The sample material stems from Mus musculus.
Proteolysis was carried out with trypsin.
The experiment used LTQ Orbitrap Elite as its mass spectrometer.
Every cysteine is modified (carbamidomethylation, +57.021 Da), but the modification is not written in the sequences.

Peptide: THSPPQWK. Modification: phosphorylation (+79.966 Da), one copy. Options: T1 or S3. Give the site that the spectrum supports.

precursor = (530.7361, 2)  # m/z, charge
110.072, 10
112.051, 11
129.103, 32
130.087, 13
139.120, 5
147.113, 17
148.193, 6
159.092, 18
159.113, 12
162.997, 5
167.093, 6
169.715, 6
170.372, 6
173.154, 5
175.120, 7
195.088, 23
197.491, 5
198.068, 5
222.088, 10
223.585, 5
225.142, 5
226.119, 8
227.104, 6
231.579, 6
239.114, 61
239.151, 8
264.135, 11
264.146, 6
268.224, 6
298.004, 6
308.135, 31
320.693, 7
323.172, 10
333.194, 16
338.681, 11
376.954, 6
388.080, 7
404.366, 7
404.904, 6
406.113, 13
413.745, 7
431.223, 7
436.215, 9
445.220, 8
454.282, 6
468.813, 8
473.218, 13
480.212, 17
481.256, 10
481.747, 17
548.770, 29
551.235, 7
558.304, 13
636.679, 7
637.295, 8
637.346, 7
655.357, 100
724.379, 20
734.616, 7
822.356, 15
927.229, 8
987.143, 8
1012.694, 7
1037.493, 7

The ions b2 at 239.114, y7²⁺ at 480.212 and y6 at 822.356 fit S3 and not T1. Answer: S3 (THS[Phospho]PPQWK).

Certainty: very high, 99%
Explained peaks: y5 = 655.357 | b2 = 239.114 | y1-H2O = 129.103 | b3-H3PO4 = 308.135 | y6-H3PO4 = 724.379 | imm(W) = 159.092 | p-H3PO4²⁺ = 481.747 | y7²⁺ = 480.212 | y1 = 147.113 | y2 = 333.194 | y6 = 822.356 | y1-NH3 = 130.087 | b3 = 406.113 | y4 = 558.304 | int(PPQ) = 323.172 | imm(H) = 110.072 | int(PQ) = 226.119 | y7-H3PO4²⁺ = 431.223